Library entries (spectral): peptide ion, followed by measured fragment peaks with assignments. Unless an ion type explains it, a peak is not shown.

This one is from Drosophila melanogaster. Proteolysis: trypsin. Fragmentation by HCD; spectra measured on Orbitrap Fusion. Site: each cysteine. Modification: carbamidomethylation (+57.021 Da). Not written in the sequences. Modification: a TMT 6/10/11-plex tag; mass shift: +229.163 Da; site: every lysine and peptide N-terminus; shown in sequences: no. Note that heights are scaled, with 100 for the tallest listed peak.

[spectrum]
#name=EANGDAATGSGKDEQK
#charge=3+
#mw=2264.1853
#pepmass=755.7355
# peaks
230.170:100 (whole tag)
331.217:14 (a_1)
359.212:34 (b_1)
376.275:17 (y_1)
402.254:6 (a_2)
430.249:14 (b_2)
504.333:16 (y_2)
544.292:10 (b_3)
581.845:5 (y_6^2+)
582.347:5 (y_6^2+ 13C)
601.314:6 (b_4)
633.376:25 (y_3)
653.872:8 (y_8^2+)
704.395:5 (y_9^2+)
716.340:48 (b_5)
748.402:12 (y_4)
750.064:23 (precursor-17^3+)
759.399:5 (b_12^2+)
775.431:12 (y_11^2+)
787.375:14 (b_6)
816.915:7 (b_13^2+)
858.414:10 (b_7)
959.462:6 (b_8)
1306.733:5 (y_8)
Reliability: 99%

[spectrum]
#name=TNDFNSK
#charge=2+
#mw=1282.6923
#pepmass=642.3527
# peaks
120.081:3 (Imm-F)
230.077:2 (int(ND))
230.170:100 (whole tag)
303.222:14 (a_1)
331.217:17 (b_1)
376.275:22 (y_1)
417.266:3 (a_2)
445.260:10 (b_2)
463.307:21 (y_2)
542.276:2 (b_3-18)
560.287:76 (b_3)
560.320:3 (y_3-17)
577.350:22 (y_3)
633.347:5 (precursor-18^2+)
633.840:11 (precursor-17^2+)
679.360:5 (a_4)
707.353:13 (b_4)
724.419:38 (y_4)
793.403:6 (a_5)
821.397:18 (b_5)
839.448:9 (y_5)
880.433:6 (a_6)
890.418:3 (b_6-18)
908.428:9 (b_6)
936.462:2 (y_6-17)
953.488:15 (y_6)
Reliability: 99%

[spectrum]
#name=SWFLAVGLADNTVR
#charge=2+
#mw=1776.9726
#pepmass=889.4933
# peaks
120.081:78 (Imm-F)
159.092:40 (Imm-W)
173.128:8 (int(TV-28))
175.119:44 (y_1)
183.113:16 (int(TV-18))
201.123:10 (int(TV))
230.170:100 (whole tag)
242.150:7 (int(GLA))
289.207:17 (a_1)
317.202:31 (b_1)
375.236:8 (y_3)
475.286:10 (a_2)
489.278:45 (y_4)
503.281:27 (b_2)
622.356:17 (a_3)
650.350:33 (b_3)
763.435:28 (b_4)
834.471:44 (b_5)
845.447:18 (y_8)
933.539:17 (b_6)
944.513:15 (y_9)
990.561:23 (b_7)
1015.548:23 (y_10)
1128.636:16 (y_11)
1275.708:22 (y_12)
1461.790:16 (y_13)
Reliability: 99%

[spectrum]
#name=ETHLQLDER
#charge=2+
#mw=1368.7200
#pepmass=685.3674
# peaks
110.071:28 (Imm-H)
112.087:8 (Imm-R-17)
157.108:5 (y_1-18)
158.092:10 (y_1-17)
175.119:57 (y_1)
223.155:6 (int(HL-28))
230.170:61 (whole tag)
239.114:7 (int(TH))
242.150:10 (int(LQ))
251.150:8 (int(HL))
286.150:10 (y_2-18)
287.135:10 (y_2-17)
304.161:100 (y_2)
331.218:13 (a_1)
352.196:5 (int(THL))
355.704:9 (b_4^2+)
359.213:19 (b_1)
419.187:9 (y_3)
419.734:16 (b_5^2+)
432.266:8 (a_2)
442.250:5 (b_2-18)
460.260:17 (b_2)
569.325:12 (a_3)
597.319:37 (b_3)
660.332:6 (y_5)
682.407:8 (a_4)
710.403:13 (b_4)
773.414:10 (y_6)
838.462:13 (b_5)
1011.521:13 (y_8)
1066.568:23 (b_7)
Reliability: 99%

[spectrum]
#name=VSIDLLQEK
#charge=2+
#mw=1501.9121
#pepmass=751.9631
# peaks
230.170:100 (whole tag)
301.243:32 (a_1)
329.239:28 (b_1)
376.275:58 (y_1)
416.270:16 (b_2)
505.320:10 (y_2)
633.376:23 (y_3)
644.381:31 (b_4)
746.461:15 (y_4)
757.462:23 (b_5)
859.548:10 (y_5)
870.552:16 (b_6)
1174.693:15 (y_8)
Reliability: 99%